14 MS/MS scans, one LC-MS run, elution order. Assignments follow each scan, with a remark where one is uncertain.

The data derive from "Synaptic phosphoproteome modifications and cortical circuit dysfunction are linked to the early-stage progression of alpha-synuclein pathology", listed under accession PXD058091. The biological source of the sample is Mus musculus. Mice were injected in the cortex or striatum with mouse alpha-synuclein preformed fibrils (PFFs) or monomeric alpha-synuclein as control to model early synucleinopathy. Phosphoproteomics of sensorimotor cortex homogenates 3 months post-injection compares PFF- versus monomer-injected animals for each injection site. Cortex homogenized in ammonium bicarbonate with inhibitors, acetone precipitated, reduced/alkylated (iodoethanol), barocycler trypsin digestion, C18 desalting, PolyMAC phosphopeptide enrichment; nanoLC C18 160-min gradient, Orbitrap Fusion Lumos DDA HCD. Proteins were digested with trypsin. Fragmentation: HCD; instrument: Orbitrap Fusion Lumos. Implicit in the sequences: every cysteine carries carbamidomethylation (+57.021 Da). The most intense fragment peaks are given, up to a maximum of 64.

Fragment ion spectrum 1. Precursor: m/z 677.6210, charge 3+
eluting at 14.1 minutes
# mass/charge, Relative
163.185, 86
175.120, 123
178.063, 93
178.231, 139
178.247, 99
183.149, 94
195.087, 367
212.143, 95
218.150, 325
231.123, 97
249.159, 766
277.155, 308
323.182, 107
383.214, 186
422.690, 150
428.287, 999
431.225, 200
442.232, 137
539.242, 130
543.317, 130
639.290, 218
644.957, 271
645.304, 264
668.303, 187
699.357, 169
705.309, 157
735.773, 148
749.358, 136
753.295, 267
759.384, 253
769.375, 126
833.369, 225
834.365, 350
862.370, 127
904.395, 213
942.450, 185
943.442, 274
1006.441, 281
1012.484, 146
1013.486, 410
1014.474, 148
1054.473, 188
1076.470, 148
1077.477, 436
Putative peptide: GHKHEDGTQS[+79.9663]DSEDPLAK
Chance of being right: 0.60
Other contenders: GHKHEDGT[+79.9663]QSDSEDPLAK - 0.15; GHKHEDGTQSDS[+79.9663]EDPLAK - 0.15
Positional isomers that this scan does not fully resolve.
From protein: Centrosomal protein of 170 kDa protein B (Cep170b, Q80U49); Precursor neutral mass: 2029.841 Da
Assignments for the first candidate: 195.087 -> b2, 218.150 -> y2, 323.182 -> b3, 422.690 -> b8-H2O 2+, 428.287 -> y4, 442.232 -> b4-H2O, 543.317 -> y5, 644.957 -> p-H3PO4 3+, 735.773 -> b13-H2O 2+, 753.295 -> b14-H3PO4 2+, 759.384 -> y7, 862.370 -> b8, 943.442 -> y9-H3PO4

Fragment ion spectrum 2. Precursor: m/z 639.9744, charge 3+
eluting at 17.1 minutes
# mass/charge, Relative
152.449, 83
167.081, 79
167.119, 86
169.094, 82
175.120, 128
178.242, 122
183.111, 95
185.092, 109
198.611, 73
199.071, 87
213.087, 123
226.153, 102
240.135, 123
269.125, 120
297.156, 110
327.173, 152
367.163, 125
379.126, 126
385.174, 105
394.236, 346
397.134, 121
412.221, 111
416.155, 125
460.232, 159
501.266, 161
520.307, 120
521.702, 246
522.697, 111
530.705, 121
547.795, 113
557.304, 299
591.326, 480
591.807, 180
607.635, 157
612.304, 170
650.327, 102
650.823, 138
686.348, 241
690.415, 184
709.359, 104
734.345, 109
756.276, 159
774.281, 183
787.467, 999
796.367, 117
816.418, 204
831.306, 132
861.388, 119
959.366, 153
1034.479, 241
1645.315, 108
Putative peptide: RSS[+79.9663]FSEGQTAPVASGTKK
Chance of being right: 0.45
Other contenders: RS[+79.9663]SFSEGQTAPVASGTKK - 0.40; none of these - 0.15
Positional isomers that this scan does not fully resolve.
From protein: Run domain Beclin-1-interacting and cysteine-rich domain-containing protein (Rubcn, Q80U62); Precursor neutral mass: 1916.901 Da
Assignments for the first candidate: 367.163 -> b7-H3PO4 2+, 379.126 -> b6-NH3 2+, 394.236 -> y8 2+, 412.221 -> internal PVASG, 416.155 -> b7 2+, 460.232 -> b4-H3PO4, 520.307 -> y5, 521.702 -> b9-H2O 2+, 530.705 -> b9 2+, 650.823 -> b13-H3PO4 2+, 690.415 -> y7, 756.276 -> b6-H2O, 774.281 -> b6, 787.467 -> y8, 831.306 -> b7, 861.388 -> b8-H3PO4, 959.366 -> b8

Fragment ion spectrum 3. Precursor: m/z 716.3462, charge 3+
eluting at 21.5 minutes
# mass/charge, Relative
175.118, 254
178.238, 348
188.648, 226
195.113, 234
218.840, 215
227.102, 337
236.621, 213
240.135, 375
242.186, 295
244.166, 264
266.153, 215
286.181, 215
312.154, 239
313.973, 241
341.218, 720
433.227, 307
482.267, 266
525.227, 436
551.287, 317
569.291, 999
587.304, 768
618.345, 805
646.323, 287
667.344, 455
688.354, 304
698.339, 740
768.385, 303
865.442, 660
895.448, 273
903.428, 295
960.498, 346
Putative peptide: IPAKTTPS[+79.9663]PKT[+79.9663]PPGSGEPPK
Chance of being right: 0.45
Other contenders: IPAKT[+79.9663]T[+79.9663]PSPKTPPGSGEPPK - 0.15; IPAKTT[+79.9663]PS[+79.9663]PKTPPGSGEPPK - 0.10; IPAKTT[+79.9663]PSPKT[+79.9663]PPGSGEPPK - 0.10; none of these - 0.20
Positional isomers that this scan does not fully resolve.
Precursor neutral mass: 2146.017 Da
Assignments for the first candidate: 244.166 -> y2, 341.218 -> y3, 433.227 -> y9 2+, 525.227 -> internal PPGSGE, 551.287 -> b10 2+, 768.385 -> y8, 865.442 -> y9

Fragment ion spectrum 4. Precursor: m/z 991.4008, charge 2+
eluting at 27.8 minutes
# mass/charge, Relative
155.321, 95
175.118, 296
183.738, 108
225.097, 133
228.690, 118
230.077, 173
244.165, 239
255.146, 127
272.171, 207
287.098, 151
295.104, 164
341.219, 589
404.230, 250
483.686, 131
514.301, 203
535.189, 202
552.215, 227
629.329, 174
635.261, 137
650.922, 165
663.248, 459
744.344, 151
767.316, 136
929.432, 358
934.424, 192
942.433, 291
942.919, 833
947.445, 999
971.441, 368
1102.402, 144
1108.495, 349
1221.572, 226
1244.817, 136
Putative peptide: [-17.0265]-QGGGDHQIHSAS[+79.9663]DDEIPR
Chance of being right: 0.70
Other contenders: [-17.0265]-QGGGDHQIHS[+79.9663]ASDDEIPR - 0.20
Positional isomers that this scan does not fully resolve.
Precursor neutral mass: 1980.787 Da
Assignments for the first candidate: 175.118 -> y1, 230.077 -> internal GGD, 255.146 -> y2-NH3, 272.171 -> y2, 287.098 -> internal GGGD, 514.301 -> y4, 535.189 -> b6, 629.329 -> y5, 663.248 -> b7, 744.344 -> y6, 971.441 -> y9-H3PO4, 1108.495 -> y10-H3PO4, 1221.572 -> y11-H3PO4

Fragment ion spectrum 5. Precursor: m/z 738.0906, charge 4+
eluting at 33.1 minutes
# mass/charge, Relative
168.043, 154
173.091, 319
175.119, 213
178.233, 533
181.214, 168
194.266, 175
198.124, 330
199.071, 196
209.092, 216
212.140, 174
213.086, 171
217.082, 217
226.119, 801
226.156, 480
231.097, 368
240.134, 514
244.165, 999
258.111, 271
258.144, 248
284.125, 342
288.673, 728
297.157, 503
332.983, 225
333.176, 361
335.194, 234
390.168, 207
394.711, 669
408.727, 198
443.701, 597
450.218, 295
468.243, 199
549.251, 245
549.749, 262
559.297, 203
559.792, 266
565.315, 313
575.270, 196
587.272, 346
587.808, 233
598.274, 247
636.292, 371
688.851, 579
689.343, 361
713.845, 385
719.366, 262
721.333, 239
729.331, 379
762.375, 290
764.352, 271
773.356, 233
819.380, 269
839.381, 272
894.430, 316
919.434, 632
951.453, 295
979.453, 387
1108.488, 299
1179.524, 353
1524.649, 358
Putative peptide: RRPPS[+79.9663]PDPNTKVSEEAESQQWDTSK
Chance of being right: 0.90
Other contenders: none found
Mods: phosphorylation on S5; Molecular formula: C120H190N37O48P; From protein: Spectrin beta chain, non-erythrocytic 1 (Sptbn1, Q62261); Precursor neutral mass: 2948.333 Da
Assignments: 288.673 -> b5-H3PO4 2+, 335.194 -> y3, 394.711 -> b7-H3PO4 2+, 443.701 -> b7 2+, 450.218 -> y4, 549.251 -> b9 2+, 549.749 -> b9 2+ iso1, 636.292 -> y5, 729.331 -> b19 3+, 764.352 -> y6, 979.453 -> y8, 1108.488 -> y9, 1179.524 -> y10, 1524.649 -> y13

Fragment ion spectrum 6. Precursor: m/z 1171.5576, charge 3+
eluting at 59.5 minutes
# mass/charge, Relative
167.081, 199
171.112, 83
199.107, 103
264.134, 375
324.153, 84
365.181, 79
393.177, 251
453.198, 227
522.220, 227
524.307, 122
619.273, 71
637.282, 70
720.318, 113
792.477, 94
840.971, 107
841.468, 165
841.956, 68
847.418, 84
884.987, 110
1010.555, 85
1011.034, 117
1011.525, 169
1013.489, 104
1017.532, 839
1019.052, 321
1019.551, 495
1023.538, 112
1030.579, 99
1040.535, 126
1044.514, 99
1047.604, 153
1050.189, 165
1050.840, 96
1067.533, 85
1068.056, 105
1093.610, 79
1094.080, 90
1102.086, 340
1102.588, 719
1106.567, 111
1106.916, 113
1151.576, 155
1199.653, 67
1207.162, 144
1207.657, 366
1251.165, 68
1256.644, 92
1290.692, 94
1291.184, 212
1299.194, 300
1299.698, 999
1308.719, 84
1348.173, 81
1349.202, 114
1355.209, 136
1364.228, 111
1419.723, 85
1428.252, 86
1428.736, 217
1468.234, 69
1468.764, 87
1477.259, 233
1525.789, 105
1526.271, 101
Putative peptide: TPS[+79.9663]PPEEPSPLPS[+79.9663]PTASPNHTLAPASPAPVRPR
Chance of being right: 0.75
Other contenders: T[+79.9663]PSPPEEPSPLPS[+79.9663]PTASPNHTLAPASPAPVRPR - 0.10; none of these - 0.15
Positional isomers that this scan does not fully resolve.
Precursor neutral mass: 3511.651 Da
Assignments for the first candidate: 171.112 -> a2, 199.107 -> b2, 324.153 -> internal PPE, 365.181 -> b4-H3PO4, 453.198 -> internal PPEE, 524.307 -> y10 2+, 637.282 -> internal PPEEPS, 720.318 -> b7-H3PO4, 792.477 -> y7, 840.971 -> y16 2+, 841.468 -> y16 2+ iso1, 1010.555 -> y20-NH3 2+, 1019.052 -> y20 2+, 1019.551 -> y20 2+ iso1, 1030.579 -> y10-NH3, 1047.604 -> y10, 1102.086 -> y22-H3PO4 2+, 1102.588 -> y22-H3PO4 2+ iso1, 1207.162 -> y24-H3PO4 2+, 1207.657 -> y24-H3PO4 2+ iso1, 1299.194 -> y26-H3PO4 2+, 1348.173 -> y26 2+, 1428.252 -> y28-H3PO4 2+, 1468.234 -> y28-H2O 2+, 1477.259 -> y28 2+

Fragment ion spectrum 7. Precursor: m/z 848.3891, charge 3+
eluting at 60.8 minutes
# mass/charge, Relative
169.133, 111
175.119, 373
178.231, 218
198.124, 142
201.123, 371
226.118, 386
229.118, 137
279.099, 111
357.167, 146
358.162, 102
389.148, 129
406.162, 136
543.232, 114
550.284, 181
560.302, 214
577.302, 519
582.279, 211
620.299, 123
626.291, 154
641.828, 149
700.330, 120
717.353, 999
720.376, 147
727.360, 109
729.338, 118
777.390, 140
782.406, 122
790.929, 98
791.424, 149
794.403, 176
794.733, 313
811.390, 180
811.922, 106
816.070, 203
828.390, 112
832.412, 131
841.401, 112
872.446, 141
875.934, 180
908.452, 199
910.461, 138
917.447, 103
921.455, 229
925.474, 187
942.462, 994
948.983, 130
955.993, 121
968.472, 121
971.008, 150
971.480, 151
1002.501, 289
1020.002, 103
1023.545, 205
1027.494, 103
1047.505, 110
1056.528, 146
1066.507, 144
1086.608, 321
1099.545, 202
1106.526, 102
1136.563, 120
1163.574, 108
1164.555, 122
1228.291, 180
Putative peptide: S[+79.9663]RSERDVLLDEPPQGLYDAM[+15.9949]R
Chance of being right: 0.75
Other contenders: SRS[+79.9663]ERDVLLDEPPQGLYDAM[+15.9949]R - 0.15
Positional isomers that this scan does not fully resolve.
From protein: Solute carrier family 18 member 3 (Slc18a3, Q3TYJ1); Precursor neutral mass: 2542.145 Da
Assignments for the first candidate: 175.119 -> y1, 357.167 -> b6-H3PO4 2+, 358.162 -> internal LDE, 406.162 -> b6 2+, 550.284 -> y10-CH4SO 2+, 577.302 -> b10-H3PO4 2+, 582.279 -> y10 2+, 626.291 -> b10 2+, 641.828 -> b11-H3PO4 2+, 720.376 -> y6-CH4SO, 777.390 -> y7-CH4SO, 841.401 -> y7, 925.474 -> b8-H3PO4, 1002.501 -> y17 2+, 1066.507 -> y9, 1136.563 -> b9, 1163.574 -> y10

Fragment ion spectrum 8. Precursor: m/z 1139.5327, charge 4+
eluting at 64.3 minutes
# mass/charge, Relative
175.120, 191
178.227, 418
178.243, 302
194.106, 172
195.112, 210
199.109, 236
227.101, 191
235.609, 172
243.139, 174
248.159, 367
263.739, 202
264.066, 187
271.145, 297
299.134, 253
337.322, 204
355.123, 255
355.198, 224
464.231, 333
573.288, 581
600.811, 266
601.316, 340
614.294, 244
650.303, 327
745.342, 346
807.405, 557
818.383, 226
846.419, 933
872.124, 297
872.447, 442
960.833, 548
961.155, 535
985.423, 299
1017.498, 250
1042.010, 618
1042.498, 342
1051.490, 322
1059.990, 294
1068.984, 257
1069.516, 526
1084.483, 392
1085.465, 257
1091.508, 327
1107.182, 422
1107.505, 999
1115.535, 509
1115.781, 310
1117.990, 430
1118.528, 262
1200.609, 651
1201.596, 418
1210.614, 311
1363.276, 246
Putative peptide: NRDVEMGNS[+79.9663]VIEENEMKKPYQLIAQDNEPEKPVADSETK
Chance of being right: 0.50
Other contenders: NRDVEMGNSVIEENEMKKPY[+79.9663]QLIAQDNEPEKPVADSETK - 0.10; none of these - 0.40
Positional isomers that this scan does not fully resolve.
Precursor neutral mass: 4554.102 Da
Assignments for the first candidate: 248.159 -> y2, 299.134 -> b5-NH3 2+, 355.198 -> internal PEK, 464.231 -> y4, 600.811 -> y11 2+, 601.316 -> y11 2+ iso1, 614.294 -> b5, 650.303 -> y6, 745.342 -> b6, 846.419 -> y8, 985.423 -> b9-H3PO4, 1084.483 -> b10-H3PO4, 1200.609 -> y11

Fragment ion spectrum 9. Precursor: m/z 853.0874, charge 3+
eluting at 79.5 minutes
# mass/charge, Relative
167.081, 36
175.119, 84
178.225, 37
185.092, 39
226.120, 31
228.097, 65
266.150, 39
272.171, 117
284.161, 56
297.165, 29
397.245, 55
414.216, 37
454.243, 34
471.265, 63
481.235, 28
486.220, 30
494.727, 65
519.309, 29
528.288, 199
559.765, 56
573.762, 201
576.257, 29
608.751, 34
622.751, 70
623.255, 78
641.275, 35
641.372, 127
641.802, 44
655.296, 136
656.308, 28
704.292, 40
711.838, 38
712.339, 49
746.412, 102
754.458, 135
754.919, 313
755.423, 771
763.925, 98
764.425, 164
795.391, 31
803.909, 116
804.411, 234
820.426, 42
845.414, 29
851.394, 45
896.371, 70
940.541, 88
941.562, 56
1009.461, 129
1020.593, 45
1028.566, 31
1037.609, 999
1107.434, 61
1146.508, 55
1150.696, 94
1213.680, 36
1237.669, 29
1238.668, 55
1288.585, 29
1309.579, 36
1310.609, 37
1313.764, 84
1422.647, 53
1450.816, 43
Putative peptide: S[+79.9663]ASTEATHEIHYIPSVLLGPQAR
Chance of being right: 0.45
Other contenders: SAS[+79.9663]TEATHEIHYIPSVLLGPQAR - 0.30; SASTEAT[+79.9663]HEIHYIPSVLLGPQAR - 0.15; SAST[+79.9663]EATHEIHYIPSVLLGPQAR - 0.10
Positional isomers that this scan does not fully resolve.
From protein: Astrotactin-2 (Astn2, Q80Z10); Precursor neutral mass: 2556.240 Da
Assignments for the first candidate: 167.081 -> internal PS-H2O, 175.119 -> y1, 185.092 -> internal PS, 226.120 -> internal PQ, 228.097 -> b3-H3PO4, 266.150 -> internal PSV-H2O, 284.161 -> internal PSV, 397.245 -> internal IPSV, 414.216 -> internal IHY, 454.243 -> y4-NH3, 471.265 -> y4, 519.309 -> y10 2+, 528.288 -> y5, 573.762 -> b11-H3PO4 2+, 622.751 -> b11 2+, 623.255 -> b11 2+ iso1, 641.372 -> y6, 655.296 -> b12-H3PO4 2+, 711.838 -> b13-H3PO4 2+, 712.339 -> b13-H3PO4 2+ iso1, 754.458 -> y7, 820.426 -> p-H3PO4 3+, 896.371 -> b9-H3PO4, 1009.461 -> b10-H3PO4, 1020.593 -> y10-NH3, 1037.609 -> y10, 1107.434 -> b10, 1146.508 -> b11-H3PO4, 1150.696 -> y11, 1309.579 -> b12-H3PO4, 1313.764 -> y12, 1450.816 -> y13

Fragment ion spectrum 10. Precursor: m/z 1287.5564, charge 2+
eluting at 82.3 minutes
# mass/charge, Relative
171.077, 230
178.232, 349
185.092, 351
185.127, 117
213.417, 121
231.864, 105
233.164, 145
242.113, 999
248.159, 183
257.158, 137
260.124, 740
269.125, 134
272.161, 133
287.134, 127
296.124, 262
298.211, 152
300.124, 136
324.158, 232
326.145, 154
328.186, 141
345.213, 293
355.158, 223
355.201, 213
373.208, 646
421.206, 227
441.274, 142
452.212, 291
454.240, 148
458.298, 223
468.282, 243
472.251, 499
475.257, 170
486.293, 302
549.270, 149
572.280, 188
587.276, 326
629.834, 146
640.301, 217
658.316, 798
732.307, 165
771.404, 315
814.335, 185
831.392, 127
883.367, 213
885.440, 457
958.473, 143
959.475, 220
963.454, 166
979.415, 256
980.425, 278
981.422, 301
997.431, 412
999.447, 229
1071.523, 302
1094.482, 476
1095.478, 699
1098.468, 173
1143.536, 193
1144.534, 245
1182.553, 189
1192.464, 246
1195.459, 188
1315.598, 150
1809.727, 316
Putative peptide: TSALLFSS[+79.9663]DEEDQWNIADSHTK
Chance of being right: 0.55
Other contenders: TSALLFS[+79.9663]SDEEDQWNIADSHTK - 0.45
Positional isomers that this scan does not fully resolve.
From protein: WASH complex subunit 2 (Washc2, Q6PGL7); Precursor neutral mass: 2573.098 Da
Assignments for the first candidate: 171.077 -> b2-H2O, 185.127 -> internal AL, 242.113 -> b3-H2O, 248.159 -> y2, 260.124 -> b3, 272.161 -> internal SAL, 298.211 -> internal ALL, 326.145 -> internal SHT, 345.213 -> a4, 355.201 -> b4-H2O, 373.208 -> b4, 454.240 -> y4-H2O, 458.298 -> a5, 468.282 -> b5-H2O, 472.251 -> y4, 486.293 -> b5, 587.276 -> y5, 640.301 -> y6-H2O, 658.316 -> y6, 771.404 -> y7, 885.440 -> y8, 1071.523 -> y9, 1144.534 -> y20-H3PO4 2+, 1182.553 -> y10-NH3

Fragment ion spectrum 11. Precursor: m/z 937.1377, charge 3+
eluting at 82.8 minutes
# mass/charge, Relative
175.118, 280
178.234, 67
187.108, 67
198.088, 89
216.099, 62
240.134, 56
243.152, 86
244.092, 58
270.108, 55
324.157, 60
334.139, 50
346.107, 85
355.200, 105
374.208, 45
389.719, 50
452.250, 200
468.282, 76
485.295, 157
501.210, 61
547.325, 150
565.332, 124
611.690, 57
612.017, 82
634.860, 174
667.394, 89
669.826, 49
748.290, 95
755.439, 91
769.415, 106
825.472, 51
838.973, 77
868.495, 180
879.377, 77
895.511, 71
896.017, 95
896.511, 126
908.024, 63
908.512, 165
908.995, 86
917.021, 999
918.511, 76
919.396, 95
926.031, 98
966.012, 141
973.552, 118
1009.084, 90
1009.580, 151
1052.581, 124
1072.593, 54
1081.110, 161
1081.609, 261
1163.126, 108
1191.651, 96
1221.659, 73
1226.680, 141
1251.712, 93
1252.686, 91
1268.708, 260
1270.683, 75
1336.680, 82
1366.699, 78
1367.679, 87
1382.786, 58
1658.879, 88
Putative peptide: ADGSGYGSALPPEKLPYLVELS[+79.9663]PGRR
Chance of being right: 0.99
Other contenders: none found
Mods: phosphorylation on S22; Molecular formula: C122H194N33O41P; From protein: Afadin (Afdn, Q9QZQ1); Precursor neutral mass: 2808.391 Da
Assignments: 175.118 -> y1, 216.099 -> a3, 243.152 -> y4 2+, 244.092 -> b3, 324.157 -> internal PPE, 355.200 -> internal PEK, 374.208 -> internal LPY, 452.250 -> internal PPEK, 468.282 -> internal PEKL, 485.295 -> y4, 565.332 -> internal PPEKL, 634.860 -> y11-H3PO4 2+, 667.394 -> y6-H3PO4, 748.290 -> b9-H2O, 755.439 -> y13-H3PO4 2+, 868.495 -> y15-H3PO4 2+, 879.377 -> b10, 895.511 -> y8-H3PO4, 917.021 -> y16-H3PO4 2+, 966.012 -> y16 2+, 973.552 -> y17-H3PO4 2+, 1009.084 -> y18-H3PO4 2+, 1009.580 -> y18-H3PO4 2+ iso1, 1052.581 -> y19-H3PO4 2+, 1081.110 -> y20-H3PO4 2+, 1081.609 -> y20-H3PO4 2+ iso1, 1268.708 -> y11-H3PO4, 1366.699 -> y11

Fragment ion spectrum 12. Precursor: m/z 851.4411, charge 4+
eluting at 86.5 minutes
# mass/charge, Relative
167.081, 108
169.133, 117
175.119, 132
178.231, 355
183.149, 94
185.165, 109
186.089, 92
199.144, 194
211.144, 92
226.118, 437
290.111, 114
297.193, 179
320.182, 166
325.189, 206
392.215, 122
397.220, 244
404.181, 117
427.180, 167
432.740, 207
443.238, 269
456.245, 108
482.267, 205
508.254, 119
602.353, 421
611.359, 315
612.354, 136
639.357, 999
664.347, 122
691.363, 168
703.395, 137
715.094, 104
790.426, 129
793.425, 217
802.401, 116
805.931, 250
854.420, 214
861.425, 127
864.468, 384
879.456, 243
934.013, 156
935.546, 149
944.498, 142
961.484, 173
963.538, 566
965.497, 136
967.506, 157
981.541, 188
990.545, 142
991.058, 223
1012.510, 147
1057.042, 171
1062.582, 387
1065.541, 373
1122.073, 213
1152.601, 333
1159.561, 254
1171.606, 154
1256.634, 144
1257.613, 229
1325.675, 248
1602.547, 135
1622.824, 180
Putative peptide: RASAGPVPGAVVIAEGLHPSLPS[+79.9663]PTGNSTPLGTSK
Chance of being right: 0.75
Other contenders: RASAGPVPGAVVIAEGLHPSLPSPT[+79.9663]GNSTPLGTSK - 0.15
Positional isomers that this scan does not fully resolve.
From protein: TBC1 domain family member 10B (Tbc1d10b, Q8BHL3); Precursor neutral mass: 3401.735 Da
Assignments for the first candidate: 183.149 -> internal LP-CO, 199.144 -> internal VV, 211.144 -> internal LP, 226.118 -> internal AGP, 320.182 -> b7 2+, 325.189 -> internal AGPV, 392.215 -> y4, 397.220 -> b9 2+, 432.740 -> b10 2+, 443.238 -> b5, 456.245 -> internal PLGTS, 482.267 -> b11 2+, 602.353 -> y6, 611.359 -> a7, 639.357 -> b7, 703.395 -> y7, 790.426 -> y8, 793.425 -> b9, 864.468 -> b10, 934.013 -> b20 2+, 935.546 -> a11, 961.484 -> y10, 963.538 -> b11, 965.497 -> y20-H3PO4 2+, 981.541 -> b21-H2O 2+, 990.545 -> b21 2+, 1065.541 -> y22-H3PO4 2+, 1122.073 -> y23-H3PO4 2+, 1171.606 -> y24-H3PO4 2+, 1325.675 -> y14-H3PO4, 1622.824 -> y17-H3PO4

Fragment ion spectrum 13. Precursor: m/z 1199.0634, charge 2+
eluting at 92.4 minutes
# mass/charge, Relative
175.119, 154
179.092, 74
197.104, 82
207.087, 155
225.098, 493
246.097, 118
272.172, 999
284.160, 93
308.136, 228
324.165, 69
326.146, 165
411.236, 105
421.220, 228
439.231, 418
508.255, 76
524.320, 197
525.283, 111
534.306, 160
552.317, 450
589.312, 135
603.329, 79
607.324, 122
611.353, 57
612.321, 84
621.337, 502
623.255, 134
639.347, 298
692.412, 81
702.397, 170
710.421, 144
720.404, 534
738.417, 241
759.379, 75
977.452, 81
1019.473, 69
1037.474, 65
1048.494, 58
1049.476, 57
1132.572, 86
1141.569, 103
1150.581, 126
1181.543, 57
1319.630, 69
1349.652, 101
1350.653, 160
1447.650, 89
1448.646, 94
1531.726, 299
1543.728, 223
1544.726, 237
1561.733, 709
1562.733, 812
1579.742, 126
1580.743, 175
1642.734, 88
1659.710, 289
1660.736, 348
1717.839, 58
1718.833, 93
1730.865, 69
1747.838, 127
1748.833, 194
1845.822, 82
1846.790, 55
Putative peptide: HSTLLSVPDSTLASMFSPSS[+79.9663]PR
Chance of being right: 0.95
Other contenders: none found
Mods: phosphorylation on S20; Molecular formula: C100H162N27O37PS; From protein: BTB/POZ domain-containing protein KCTD8 (Kctd8, Q50H33); Precursor neutral mass: 2396.112 Da
Assignments: 175.119 -> y1, 197.104 -> a2, 207.087 -> b2-H2O, 225.098 -> b2, 272.172 -> y2, 284.160 -> internal SVP, 308.136 -> b3-H2O, 326.146 -> b3, 411.236 -> a4, 421.220 -> b4-H2O, 439.231 -> b4, 524.320 -> a5, 525.283 -> y5-H3PO4, 534.306 -> b5-H2O, 552.317 -> b5, 611.353 -> a6, 621.337 -> b6-H2O, 623.255 -> y5, 639.347 -> b6, 710.421 -> a7, 720.404 -> b7-H2O, 738.417 -> b7, 759.379 -> y7-H3PO4, 977.452 -> y9-H3PO4, 1048.494 -> y10-H3PO4, 1349.652 -> y13-H3PO4, 1350.653 -> y13-H3PO4 iso1, 1561.733 -> y15-H3PO4, 1562.733 -> y15-H3PO4 iso1, 1659.710 -> y15, 1747.838 -> y17-H3PO4, 1748.833 -> y17-H3PO4 iso1, 1845.822 -> y17

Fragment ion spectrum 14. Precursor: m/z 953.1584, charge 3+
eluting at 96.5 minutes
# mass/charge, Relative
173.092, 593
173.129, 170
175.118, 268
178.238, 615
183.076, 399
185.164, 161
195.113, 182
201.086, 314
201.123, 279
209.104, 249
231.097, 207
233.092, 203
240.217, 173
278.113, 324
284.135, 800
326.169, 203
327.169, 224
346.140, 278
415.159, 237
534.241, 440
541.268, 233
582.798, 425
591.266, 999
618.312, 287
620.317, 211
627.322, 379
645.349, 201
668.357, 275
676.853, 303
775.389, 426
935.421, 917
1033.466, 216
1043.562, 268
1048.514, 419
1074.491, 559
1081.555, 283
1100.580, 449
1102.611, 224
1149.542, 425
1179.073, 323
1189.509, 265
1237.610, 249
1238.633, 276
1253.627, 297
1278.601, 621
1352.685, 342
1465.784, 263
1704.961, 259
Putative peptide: IVGCTHITAQTAVLIETLCALGAQCR via the M+1 peak
Chance of being right: 0.90
Other contenders: none found
Mods: only the fixed ones; Molecular formula: C120H206N36O38S3; Precursor neutral mass: 2856.453 Da (M+1 peak)
Assignments: 173.092 -> internal TA, 175.118 -> y1, 185.164 -> a2, 231.097 -> internal ET, 534.241 -> y4, 541.268 -> b10 2+, 582.798 -> b11-H2O 2+, 591.266 -> y5, 618.312 -> b12-H2O 2+, 627.322 -> b12 2+, 676.853 -> b13 2+, 775.389 -> y7, 935.421 -> y8, 1048.514 -> y9, 1081.555 -> b10, 1149.542 -> y10, 1253.627 -> b12, 1278.601 -> y11, 1352.685 -> b13, 1465.784 -> b14